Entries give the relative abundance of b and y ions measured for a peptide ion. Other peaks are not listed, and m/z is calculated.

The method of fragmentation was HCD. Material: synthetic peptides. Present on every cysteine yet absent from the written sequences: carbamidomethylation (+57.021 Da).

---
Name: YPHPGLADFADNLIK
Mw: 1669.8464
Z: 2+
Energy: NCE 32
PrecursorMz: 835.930
mass: [147.1128,260.1969,261.1234,398.1823,487.3239,499.7402,592.7722,602.3508,637.3430,649.7936,705.8724,820.4564,935.4833,998.4730,1006.5204,1069.5101,1119.6045,1176.6259,1184.5371,1273.6787,1298.5801,1410.7375,1411.6641,1524.7482]
ab: [390,220,70,730,200,60,100,70,460,170,560,190,150,70,150,70,40,310,120,1000,180,110,170,100]
assignment: ["y1+","y2+","b2+","b3+","y4+","b9++","b11++","y5+","y12++","b12++","y13++","y7+","y8+","b9+","y9+","b10+","y10+","y11+","b11+","y12+","b12+","y13+","b13+","b14+"]

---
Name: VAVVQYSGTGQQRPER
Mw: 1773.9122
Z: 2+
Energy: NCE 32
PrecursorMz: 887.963
mass: [171.1128,175.1190,270.1812,369.2496,401.2143,497.3082,514.7653,558.2812,639.8129,660.3715,703.8422,753.3764,802.9106,838.4291,870.4540,1028.5232,1115.5552,1218.6113,1278.6185,1374.7124,1406.6771,1505.7455,1600.8077]
ab: [500,560,1000,270,610,120,70,80,140,60,210,390,200,130,270,60,170,70,190,370,130,60,320]
assignment: ["b2+","y1+","b3+","b4+","y3+","b5+","y9++","y10++","y11++","b6+","y12++","y13++","y14++","y15++","y7+","y9+","y10+","b12+","y11+","b13+","y12+","y13+","b15+"]

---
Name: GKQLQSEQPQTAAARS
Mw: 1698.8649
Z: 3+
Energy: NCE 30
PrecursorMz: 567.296
mass: [186.1237,262.1510,288.6586,314.1823,333.1881,352.6879,386.2034,401.2143,404.2252,427.2664,450.2327,465.2436,475.2623,498.7591,555.3250,562.7884,576.3100,613.3122,642.3569,704.3686,771.3995,801.4213,899.4581,929.4799]
ab: [110,20,10,70,80,20,70,1000,270,120,40,20,360,30,150,10,660,20,30,110,110,440,220,10]
assignment: ["b2+","y2+","y6++","b3+","y3+","y7++","b7++","y8++","y4+","b4+","b8++","y9++","y5+","b9++","b5+","b10++","y6+","b11++","b6+","y7+","b7+","y8+","b8+","y9+"]

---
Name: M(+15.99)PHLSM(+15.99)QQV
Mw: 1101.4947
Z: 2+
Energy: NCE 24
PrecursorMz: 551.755
mass: [118.0863,245.0954,246.1448,365.1566,429.1859,493.2151,495.2384,582.2704,729.3058,857.3644,985.4230]
ab: [30,80,120,60,490,1000,70,100,280,390,100]
assignment: ["y1+","b2+","y2+","b6++","b7++","b8++","b4+","b5+","b6+","b7+","b8+"]